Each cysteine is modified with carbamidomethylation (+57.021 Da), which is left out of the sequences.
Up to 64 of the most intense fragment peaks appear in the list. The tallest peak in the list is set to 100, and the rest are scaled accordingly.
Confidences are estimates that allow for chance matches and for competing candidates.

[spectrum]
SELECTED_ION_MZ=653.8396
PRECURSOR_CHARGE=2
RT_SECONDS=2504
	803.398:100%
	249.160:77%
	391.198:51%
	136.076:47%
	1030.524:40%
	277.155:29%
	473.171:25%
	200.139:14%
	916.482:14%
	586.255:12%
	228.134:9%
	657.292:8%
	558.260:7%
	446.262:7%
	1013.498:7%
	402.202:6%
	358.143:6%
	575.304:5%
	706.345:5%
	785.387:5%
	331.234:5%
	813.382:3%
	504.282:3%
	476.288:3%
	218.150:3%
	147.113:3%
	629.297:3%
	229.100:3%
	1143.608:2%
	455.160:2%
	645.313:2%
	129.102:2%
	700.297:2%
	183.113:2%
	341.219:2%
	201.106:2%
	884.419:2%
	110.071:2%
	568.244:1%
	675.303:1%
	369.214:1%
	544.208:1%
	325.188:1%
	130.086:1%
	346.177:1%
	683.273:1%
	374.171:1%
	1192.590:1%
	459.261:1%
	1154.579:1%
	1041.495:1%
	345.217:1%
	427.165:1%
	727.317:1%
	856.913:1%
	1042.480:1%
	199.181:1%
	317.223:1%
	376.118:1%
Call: YINLPMEDIAK
ID confidence: 0.99
Mass error: +0.6 ppm | Bonds covered: 10 of 10 | Residues the ladder does not order: none
Annotation: y1 +K (147.113) | y2 +A (218.150) | y3 +I (331.234) | y4 +D (446.262) | y5 +E (575.304) | y6 +M (706.345) | y7 +P (803.398) | y7²⁺ (402.202) | y8 +L (916.482) | y9 +N (1030.524) | y10 +I (1143.608) | b2 +YI (277.155) | b3 +N (391.198) | b4 +L (504.282) | y1-H2O (129.102) | y1-NH3 (130.086) | y2-H2O (200.139) | y7-H2O (785.387) | y9-NH3 (1013.498) | b3-NH3 (374.171) | a2 (249.160) | a4 (476.288) | int PM-CO (201.106) | int IN (228.134) | int PM (229.100) | int NLP (325.188) | int INL (341.219) | int PME (358.143) | int MED (376.118) | int PMED (473.171) | int PMEDI (586.255) | int PMEDIA (657.292) | imm. Y (136.076)

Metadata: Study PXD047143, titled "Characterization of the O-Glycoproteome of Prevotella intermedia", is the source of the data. Sample: Prevotella intermedia ATCC 25611 = DSM 20706. Recorded for this sample: strain: ATCC 25611. Digestion of the proteins employed trypsin. Note that the instrument was Orbitrap Fusion Lumos.